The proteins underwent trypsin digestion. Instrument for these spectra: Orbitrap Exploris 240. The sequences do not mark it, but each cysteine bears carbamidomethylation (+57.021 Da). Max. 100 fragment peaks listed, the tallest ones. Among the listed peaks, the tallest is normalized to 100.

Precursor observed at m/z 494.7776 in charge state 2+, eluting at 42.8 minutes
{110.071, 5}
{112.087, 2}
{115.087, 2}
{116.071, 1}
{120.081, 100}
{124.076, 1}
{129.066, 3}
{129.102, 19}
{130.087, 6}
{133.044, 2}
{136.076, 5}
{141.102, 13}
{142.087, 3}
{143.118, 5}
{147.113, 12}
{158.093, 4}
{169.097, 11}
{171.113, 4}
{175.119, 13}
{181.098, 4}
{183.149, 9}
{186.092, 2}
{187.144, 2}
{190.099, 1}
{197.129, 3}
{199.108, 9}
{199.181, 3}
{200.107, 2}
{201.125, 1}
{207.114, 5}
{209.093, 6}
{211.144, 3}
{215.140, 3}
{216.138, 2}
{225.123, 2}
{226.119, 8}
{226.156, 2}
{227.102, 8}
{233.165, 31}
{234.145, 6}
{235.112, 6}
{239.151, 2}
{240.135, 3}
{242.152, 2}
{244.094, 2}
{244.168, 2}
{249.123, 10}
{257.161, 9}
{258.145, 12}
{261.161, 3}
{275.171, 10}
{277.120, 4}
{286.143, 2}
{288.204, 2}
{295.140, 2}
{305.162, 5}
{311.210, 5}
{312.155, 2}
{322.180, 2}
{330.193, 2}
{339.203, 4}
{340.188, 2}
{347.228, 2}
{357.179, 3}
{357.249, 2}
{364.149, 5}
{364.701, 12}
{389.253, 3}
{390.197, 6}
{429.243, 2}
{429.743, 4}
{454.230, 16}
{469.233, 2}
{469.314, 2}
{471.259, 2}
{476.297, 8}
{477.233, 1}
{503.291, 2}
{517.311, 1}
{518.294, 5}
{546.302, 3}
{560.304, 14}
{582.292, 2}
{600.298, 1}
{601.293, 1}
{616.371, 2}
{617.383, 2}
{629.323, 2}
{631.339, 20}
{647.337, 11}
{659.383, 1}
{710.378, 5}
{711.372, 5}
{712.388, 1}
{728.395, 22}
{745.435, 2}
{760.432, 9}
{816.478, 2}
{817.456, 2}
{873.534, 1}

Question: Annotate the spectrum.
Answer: 147.113 y(1), 275.171 y(2), 390.197 y(3), 560.304 y(5), 631.339 y(6), 728.395 y(7), 364.701 y(7)++, 261.161 b(2), 129.102 y(1)-H2O, 130.087 y(1)-NH3, 257.161 y(2)-H2O, 258.145 y(2)-NH3, 710.378 y(7)-H2O, 711.372 y(7)-NH3, 233.165 a(2), 129.066 internal-AG, 141.102 internal-PA-CO, 143.118 internal-GL-CO, 169.097 internal-PA, 171.113 internal-GL, 226.119 internal-PAG, 242.152 internal-AGL, 244.094 internal-DQ, 339.203 internal-PAGL, 357.179 internal-LDQ, 454.230 internal-PAGLD, 582.292 internal-PAGLDQ, 120.081 imm(F)

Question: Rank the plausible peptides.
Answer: LFPAGLDQK (99%)

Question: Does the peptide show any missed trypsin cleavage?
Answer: Zero.

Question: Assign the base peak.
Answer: m/z 120.081, ion imm(F), the immonium ion of phenylalanine.

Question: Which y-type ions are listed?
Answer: y1, y2, y3, y5, y6 and y7.